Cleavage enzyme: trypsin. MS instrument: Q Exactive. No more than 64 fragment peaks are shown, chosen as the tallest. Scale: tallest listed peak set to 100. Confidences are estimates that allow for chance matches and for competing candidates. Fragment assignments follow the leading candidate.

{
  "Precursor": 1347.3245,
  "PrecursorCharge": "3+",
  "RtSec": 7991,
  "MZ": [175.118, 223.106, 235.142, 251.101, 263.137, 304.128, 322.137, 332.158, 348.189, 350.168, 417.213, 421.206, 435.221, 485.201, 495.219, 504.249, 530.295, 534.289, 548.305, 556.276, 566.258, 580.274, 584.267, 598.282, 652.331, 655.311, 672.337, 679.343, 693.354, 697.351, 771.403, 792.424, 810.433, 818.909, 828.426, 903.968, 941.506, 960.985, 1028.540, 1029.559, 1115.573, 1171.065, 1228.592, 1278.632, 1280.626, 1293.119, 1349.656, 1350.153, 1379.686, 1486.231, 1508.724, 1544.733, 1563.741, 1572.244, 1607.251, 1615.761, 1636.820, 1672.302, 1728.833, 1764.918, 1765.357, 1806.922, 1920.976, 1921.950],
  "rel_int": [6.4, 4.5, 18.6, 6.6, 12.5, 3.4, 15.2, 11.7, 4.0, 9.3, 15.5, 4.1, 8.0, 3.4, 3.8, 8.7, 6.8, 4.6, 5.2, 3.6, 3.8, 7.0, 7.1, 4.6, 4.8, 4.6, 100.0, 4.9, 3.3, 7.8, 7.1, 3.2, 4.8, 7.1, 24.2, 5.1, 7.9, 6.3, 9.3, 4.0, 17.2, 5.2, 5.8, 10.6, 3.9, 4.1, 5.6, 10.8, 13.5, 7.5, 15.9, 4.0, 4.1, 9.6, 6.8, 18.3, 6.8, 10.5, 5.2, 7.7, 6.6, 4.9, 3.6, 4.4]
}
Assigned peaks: 175.12 [y1]; 417.21 [y4]; 504.25 [y5]; 672.34 [y7]; 771.40 [y8]; 828.43 [y9]; 941.51 [y10]; 1028.54 [y11]; 1115.57 [y12]; 1278.63 [y13]; 1379.69 [y14]; 1508.72 [y15]; 1636.82 [y16]; 818.91 [y16(2+)]; 1806.92 [y18]; 903.97 [y18(2+)]; 1920.98 [y19]; 960.99 [y19(2+)]; 1171.07 [y22(2+)]; 1228.59 [y23(2+)]; 1293.12 [y24(2+)]; 1349.66 [y25(2+)]; 1486.23 [y28(2+)]; 1572.24 [y30(2+)]; 1615.76 [y31(2+)]; 1672.30 [y32(2+)]; 1728.83 [y33(2+)]; 263.14 [b2]; 350.17 [b3]; 584.27 [b5]; 697.35 [b6]; 810.43 [b7]; 655.31 [y7-17]; 1563.74 [y30-17(2+)]; 1607.25 [y31-17(2+)]; 332.16 [b3-18]; 495.22 [b4-18]; 566.26 [b5-18]; 679.34 [b6-18]; 792.42 [b7-18]; 235.14 [a2]; 556.28 [a5]; 223.11 [SY-28 internal]; 251.10 [SY internal]; 304.13 [SYA-18 internal]; 322.14 [SYA internal]; 348.19 [YAL internal]; 421.21 [VSYA internal]; 435.22 [SYAL internal]; 1350.15 [y25(2+) M+1]
Match: YVSYALLSGDSSVLEDRC[+47.9847]LNGLKETYSSLGVPASGNAR (85%)
Modifications: trioxidation on C18 | Chemical formula: C172H275N47O63S | Mass error: +0.9 ppm | Bonds covered: 26 of 37